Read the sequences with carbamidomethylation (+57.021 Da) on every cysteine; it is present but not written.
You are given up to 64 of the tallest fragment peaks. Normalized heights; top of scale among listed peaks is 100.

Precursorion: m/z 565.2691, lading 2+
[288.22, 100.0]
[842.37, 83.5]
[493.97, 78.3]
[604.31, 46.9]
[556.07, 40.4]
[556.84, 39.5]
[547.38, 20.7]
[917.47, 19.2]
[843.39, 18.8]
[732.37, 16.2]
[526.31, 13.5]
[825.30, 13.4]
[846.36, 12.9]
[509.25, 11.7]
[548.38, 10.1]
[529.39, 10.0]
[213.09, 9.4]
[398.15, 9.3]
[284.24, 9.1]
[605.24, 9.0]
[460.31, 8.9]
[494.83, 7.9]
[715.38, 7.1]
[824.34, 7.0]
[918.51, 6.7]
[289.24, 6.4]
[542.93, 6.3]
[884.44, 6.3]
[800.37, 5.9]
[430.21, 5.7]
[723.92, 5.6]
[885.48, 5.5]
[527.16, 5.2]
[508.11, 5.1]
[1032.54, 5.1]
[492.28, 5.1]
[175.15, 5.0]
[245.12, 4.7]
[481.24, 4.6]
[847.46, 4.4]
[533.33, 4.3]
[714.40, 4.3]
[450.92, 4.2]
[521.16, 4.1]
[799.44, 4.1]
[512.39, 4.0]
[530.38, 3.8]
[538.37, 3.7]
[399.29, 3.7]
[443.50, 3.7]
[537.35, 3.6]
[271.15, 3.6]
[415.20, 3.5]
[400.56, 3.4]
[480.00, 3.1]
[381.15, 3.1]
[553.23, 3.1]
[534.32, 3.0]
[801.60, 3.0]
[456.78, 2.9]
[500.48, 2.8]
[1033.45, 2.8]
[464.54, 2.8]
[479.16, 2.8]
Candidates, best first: {"PDANQGSGDLR": "firm, 99%"}
Chemical formula: C44H72N16O19 | Cleavages seen: 9 of 10 | Precursor neutral mass: 1128.524 Da | Specificity: one end was not made by the enzyme
Ion assignments:
y1: 175.15
y2: 288.22
y4: 460.31
y5: 547.38
y6: 604.31
y7: 732.37
y8: 846.36
y9: 917.47
y10: 1032.54
b2: 213.09
b3: 284.24
b4: 398.15
b5: 526.31
b9: 842.37
y2-NH3: 271.15
y5-H2O: 529.39
y7-H2O: 714.40
y7-NH3: 715.38
b4-NH3: 381.15
b5-NH3: 509.25
b9-H2O: 824.34
b9-NH3: 825.30
precursor-H2O++: 556.07
b5 13C: 527.16
y5 13C: 548.38
y6 13C: 605.24
b9 13C: 843.39
y8 13C: 847.46
y9 13C: 918.51
y10 13C: 1033.45

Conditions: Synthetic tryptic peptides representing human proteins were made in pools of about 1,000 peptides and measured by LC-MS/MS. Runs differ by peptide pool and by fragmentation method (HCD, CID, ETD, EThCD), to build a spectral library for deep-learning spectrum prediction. Recorded for this sample: run type: standard; material: synthetic tryptic peptide pool. Setup: Orbitrap Fusion ETD, CID. Low-resolution MS/MS; allow 0.5 m/z on fragment masses. These are synthetic peptides, not a digest.